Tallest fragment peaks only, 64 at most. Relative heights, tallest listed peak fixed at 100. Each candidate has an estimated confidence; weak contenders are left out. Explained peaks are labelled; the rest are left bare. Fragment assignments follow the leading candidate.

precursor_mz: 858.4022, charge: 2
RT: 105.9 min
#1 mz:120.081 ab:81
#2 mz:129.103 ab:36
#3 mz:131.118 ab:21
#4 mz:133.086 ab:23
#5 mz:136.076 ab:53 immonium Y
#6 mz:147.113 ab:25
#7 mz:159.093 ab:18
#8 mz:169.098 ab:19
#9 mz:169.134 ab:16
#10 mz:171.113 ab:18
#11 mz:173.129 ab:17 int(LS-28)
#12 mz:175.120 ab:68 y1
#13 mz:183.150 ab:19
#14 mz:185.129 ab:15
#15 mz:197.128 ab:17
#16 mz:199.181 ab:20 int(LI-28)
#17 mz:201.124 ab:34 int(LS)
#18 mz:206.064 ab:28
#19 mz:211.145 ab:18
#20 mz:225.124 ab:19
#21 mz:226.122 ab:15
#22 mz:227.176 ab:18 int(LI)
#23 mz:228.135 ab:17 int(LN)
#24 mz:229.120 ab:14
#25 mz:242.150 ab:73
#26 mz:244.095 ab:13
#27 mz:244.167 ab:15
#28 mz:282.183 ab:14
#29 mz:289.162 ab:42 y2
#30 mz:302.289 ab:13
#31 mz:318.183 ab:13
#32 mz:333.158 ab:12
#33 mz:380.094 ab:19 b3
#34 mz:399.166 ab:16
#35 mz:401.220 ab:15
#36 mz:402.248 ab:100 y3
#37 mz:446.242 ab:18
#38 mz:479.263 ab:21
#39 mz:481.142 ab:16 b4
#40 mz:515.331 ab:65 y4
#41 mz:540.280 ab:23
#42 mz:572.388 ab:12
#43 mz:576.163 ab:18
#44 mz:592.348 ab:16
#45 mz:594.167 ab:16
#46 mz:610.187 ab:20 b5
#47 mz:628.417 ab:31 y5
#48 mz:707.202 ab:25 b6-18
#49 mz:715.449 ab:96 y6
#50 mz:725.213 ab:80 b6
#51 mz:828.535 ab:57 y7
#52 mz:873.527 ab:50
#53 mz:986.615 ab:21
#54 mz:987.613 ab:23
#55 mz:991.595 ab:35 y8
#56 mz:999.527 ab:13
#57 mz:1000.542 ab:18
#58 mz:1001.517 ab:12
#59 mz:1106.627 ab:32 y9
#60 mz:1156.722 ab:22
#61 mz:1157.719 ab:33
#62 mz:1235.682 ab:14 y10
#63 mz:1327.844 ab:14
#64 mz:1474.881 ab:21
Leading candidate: MPC(+47.98)TEDYLSLILNR
Confidence: 85%
Modifications: trioxidation on C3
Monoisotopic mass: 1714.7906 Da
Source protein: Albumin (ALB, P02769)
Species: Bos taurus
Observed mass: 1714.790 Da
Order not shown by the fragments: M1-C3

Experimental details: This one is from Ectocarpus siliculosus. Sample details: strain: Ec32; material: histones from isolated nuclei; extract: acid-extracted histones, SDS-PAGE gel band, protease digest. Protease for the digest: trypsin. The instrument was Q Exactive HF-X, and the fragmentation method was HCD.